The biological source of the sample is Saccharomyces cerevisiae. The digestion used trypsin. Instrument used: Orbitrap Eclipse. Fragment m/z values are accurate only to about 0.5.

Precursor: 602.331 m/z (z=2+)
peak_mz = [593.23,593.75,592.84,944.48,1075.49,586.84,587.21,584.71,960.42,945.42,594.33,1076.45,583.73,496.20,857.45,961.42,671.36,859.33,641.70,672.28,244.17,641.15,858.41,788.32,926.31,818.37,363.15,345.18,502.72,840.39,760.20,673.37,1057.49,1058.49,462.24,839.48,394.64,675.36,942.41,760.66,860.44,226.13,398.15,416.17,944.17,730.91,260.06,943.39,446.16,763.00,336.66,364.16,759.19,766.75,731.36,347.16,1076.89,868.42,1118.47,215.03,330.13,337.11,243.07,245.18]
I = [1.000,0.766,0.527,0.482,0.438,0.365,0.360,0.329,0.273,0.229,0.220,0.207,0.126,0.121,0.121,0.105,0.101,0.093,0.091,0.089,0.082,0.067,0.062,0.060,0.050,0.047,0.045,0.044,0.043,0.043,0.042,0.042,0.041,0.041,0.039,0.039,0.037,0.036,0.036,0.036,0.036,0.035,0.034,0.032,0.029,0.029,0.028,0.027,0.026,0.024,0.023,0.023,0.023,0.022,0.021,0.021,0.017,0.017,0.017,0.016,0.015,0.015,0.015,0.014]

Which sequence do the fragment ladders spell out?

Since the precursor at m/z 602.331 has charge 2+, its neutral mass is 1202.647 Da.

The y ions, taken from the C-terminus, build up from water plus a proton (19.018):
y2 244.17: +225.15 = a gap, perhaps K/Q + P
y3 345.18: +101.01 = T
y4 416.17: +70.99 = A
y(n) 671.36: +255.19 = a gap, perhaps R + V
y(n) 857.45: +186.09 = W
y(n) 944.48: +87.03 = S
y(n) 1075.49: +131.01 = M
Going from the last y ion to the whole peptide (MH+): 128.16 = K/Q

b fragments, read from the N-terminus, starting with one proton (1.007):
b2 260.06: +259.05 = a gap, perhaps C + R, or K/Q + M
b3 347.16: +87.10 = S
b(n) 675.36: +328.20 = a gap (residues unknown)
b(n) 788.32: +112.96 = L/I
b(n) 859.33: +71.01 = A
b(n) 960.42: +101.09 = T
From the last b ion to the whole peptide (MH+, less water): 225.22 = a gap, perhaps K/Q + P

b 675.36 plus y 671.36 differs from the neutral mass plus two protons by 142.06 = maybe A + A

What the steps support is (K/Q)MSW<gap 142.06>LAT<gap 225.15>; they leave the rest open. L is written for L/I.

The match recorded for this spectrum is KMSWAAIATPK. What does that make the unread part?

AA accounts for the 142.06 gap (calc. 142.074).
PK accounts for the 225.15 gap (calc. 225.148).
Peptide mass: 1202.648 Da (calculated).

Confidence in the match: very strong, 99%
Assignments: 593.23 -> p-H2O^2+ | 944.48 -> y9 | 1075.49 -> y10 | 587.21 -> b5-NH3 | 960.42 -> b9 | 945.42 -> y9 13C | 1076.45 -> y10 13C | 857.45 -> y8 | 961.42 -> b9 13C | 671.36 -> y7 | 859.33 -> b8 | 244.17 -> y2 | 858.41 -> y8 13C | 788.32 -> b7 | 345.18 -> y3 | 840.39 -> y8-NH3 | 839.48 -> y8-H2O | 675.36 -> b6 | 942.41 -> b9-H2O | 860.44 -> b8 13C | 226.13 -> y2-H2O | 398.15 -> y4-H2O | 416.17 -> y4 | 260.06 -> b2 | 347.16 -> b3 | 330.13 -> b3-NH3 | 243.07 -> b2-NH3